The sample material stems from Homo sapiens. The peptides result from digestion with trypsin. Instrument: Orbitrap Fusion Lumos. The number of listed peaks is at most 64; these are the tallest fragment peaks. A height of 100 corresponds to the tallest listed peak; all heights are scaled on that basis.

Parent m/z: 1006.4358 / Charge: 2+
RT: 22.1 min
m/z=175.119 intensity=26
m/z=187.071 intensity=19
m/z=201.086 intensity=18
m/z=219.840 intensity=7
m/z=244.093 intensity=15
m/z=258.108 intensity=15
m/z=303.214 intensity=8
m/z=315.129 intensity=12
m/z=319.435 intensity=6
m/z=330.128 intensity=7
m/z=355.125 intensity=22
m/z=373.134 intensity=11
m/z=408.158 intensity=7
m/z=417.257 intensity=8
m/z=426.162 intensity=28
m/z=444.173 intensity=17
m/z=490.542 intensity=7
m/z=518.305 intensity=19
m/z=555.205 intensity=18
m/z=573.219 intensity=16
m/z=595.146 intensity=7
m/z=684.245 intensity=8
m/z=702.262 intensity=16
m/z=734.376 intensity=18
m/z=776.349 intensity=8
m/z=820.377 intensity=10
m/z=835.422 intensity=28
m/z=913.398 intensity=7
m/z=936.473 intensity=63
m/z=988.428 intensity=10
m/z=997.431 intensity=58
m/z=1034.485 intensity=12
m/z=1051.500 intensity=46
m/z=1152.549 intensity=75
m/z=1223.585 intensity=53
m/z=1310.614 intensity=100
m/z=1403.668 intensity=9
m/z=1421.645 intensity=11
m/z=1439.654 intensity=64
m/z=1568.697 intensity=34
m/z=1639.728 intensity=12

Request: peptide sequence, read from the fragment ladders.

Precursor neutral mass is 2010.857 Da (m/z 1006.4358, charge state 2+).

y series read C-terminus first; origin at water plus a proton (19.018):
y1 175.119: +156.101 = R
y2 303.214: +128.095 = K
y3 417.257: +114.043 = N
y4 518.305: +101.048 = T
y6 734.376: +216.071 = a gap that fits D + T, or E + S (order open)
y7 835.422: +101.046 = T
y8 936.473: +101.051 = T
y9 1051.500: +115.027 = D
y10 1152.549: +101.049 = T
y11 1223.585: +71.036 = A
y12 1310.614: +87.029 = S
y13 1439.654: +129.040 = E
y14 1568.697: +129.043 = E
y15 1639.728: +71.031 = A
Step from the final y ion to the whole peptide (MH+): 372.14 = residues left unassigned

b series (read from the N-terminus; start 1.007, a proton):
b 187.071: +186.064 = a gap that fits W, or A + D, or E + G (order open)
b 244.093: +57.022 = G
b 373.134: +129.041 = E
b 444.173: +71.039 = A
b 573.219: +129.046 = E
b 702.262: +129.043 = E

What the steps support is (186.064 Da)GEAEESATDTT(216.071 Da)TNKR; they leave the rest open.

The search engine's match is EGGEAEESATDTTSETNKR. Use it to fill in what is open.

Gap 186.064 -> EG (186.064)
Gap 216.071 -> SE (216.075)
Peptide mass: 2010.861 Da (calculated).

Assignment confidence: 99%
Marked peaks:
y1: 175.12
b2: 187.07
internal EA: 201.09
b3: 244.09
internal GEA: 258.11
y2: 303.21
internal GGEA: 315.13
internal EAE: 330.13
b4-H2O: 355.13
b4: 373.13
y3: 417.26
b5-H2O: 426.16
b5: 444.17
y4: 518.31
b6-H2O: 555.21
b6: 573.22
b7-H2O: 684.25
b7: 702.26
y6: 734.38
y14-NH3(2+): 776.35
y15(2+): 820.38
y7: 835.42
y17(2+): 913.40
y8: 936.47
prec-H2O(2+): 997.43
y9-NH3: 1034.49
y9: 1051.50
y10: 1152.55
y11: 1223.59
y12: 1310.61
y13-H2O: 1421.65
y13: 1439.65
y14: 1568.70
y15: 1639.73